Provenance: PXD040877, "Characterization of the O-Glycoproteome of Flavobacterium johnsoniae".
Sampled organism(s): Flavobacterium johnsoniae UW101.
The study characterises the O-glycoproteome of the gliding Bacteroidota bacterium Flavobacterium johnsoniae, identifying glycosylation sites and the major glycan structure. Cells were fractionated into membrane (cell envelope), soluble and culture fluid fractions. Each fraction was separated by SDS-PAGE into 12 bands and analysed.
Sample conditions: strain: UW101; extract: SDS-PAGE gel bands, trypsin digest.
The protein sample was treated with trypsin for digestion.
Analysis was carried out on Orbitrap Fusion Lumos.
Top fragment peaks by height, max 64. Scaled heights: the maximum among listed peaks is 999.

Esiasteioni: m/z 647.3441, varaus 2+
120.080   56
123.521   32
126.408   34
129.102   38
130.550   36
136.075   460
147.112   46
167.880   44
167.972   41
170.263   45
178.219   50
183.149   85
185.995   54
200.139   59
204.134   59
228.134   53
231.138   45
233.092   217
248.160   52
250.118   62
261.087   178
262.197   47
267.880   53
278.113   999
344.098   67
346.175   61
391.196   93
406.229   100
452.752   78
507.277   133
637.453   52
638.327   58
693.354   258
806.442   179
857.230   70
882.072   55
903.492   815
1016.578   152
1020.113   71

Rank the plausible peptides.
YNLPIWTSATK
Reliability: confident

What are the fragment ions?
129.10 y1-H2O | 136.08 imm(Y) | 147.11 y1 | 200.14 int. NL-CO | 228.13 int. NL | 248.16 y2 | 250.12 a2 | 261.09 b2-NH3 | 278.11 b2 | 391.20 b3 | 406.23 y4 | 507.28 y5 | 693.35 y6 | 806.44 y7 | 903.49 y8 | 1016.58 y9

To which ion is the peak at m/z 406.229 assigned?
You are looking at y4 at m/z 406.229, which corresponds to the last 4 residues (SATK), charge 1+.

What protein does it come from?
Uncharacterized protein (Fjoh_0240, A5FNE0), residues 97 to 107.

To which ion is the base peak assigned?
The ion observed at m/z 278.113 is b2. It represents the first 2 residues (YN), charge 1+.